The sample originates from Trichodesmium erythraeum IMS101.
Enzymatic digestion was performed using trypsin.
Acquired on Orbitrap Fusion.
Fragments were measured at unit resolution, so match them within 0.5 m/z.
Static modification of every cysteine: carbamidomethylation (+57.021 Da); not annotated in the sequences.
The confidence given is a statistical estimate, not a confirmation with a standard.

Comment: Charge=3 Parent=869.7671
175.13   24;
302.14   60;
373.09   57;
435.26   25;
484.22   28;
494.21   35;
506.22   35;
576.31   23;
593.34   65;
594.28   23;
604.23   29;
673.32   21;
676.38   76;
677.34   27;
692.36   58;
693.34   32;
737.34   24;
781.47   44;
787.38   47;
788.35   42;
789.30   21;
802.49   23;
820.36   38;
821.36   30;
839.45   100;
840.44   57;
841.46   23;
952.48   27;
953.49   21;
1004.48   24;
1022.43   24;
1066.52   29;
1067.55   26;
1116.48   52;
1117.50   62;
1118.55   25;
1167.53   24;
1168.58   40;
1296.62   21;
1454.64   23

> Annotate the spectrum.
839.45 → y7
676.38 → y6
593.34 → b5
692.36 → b6
840.44 → y7 13C
820.36 → b7
506.22 → y4
494.21 → b4
693.34 → b6 13C
1066.52 → y9
484.22 → b8^2+
952.48 → y8
677.34 → y6 13C
435.26 → y3
1167.53 → y10
175.13 → y1
594.28 → b5 13C
1454.64 → y13
576.31 → b5-NH3
1296.62 → y11
953.49 → y8 13C

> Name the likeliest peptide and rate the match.
HNLEVVQM[Oxidation]GEGTETNLYGLAFLR 0.99

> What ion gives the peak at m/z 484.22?
For m/z 484.22, the assignment is b8^2+: the first 8 residues (HNLEVVQM), charge 2+.

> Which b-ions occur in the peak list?
b4, b5, b6, b7 and b8.

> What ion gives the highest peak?
m/z 839.45 is labelled y7, which refers to the last 7 residues (YGLAFLR), charge 1+.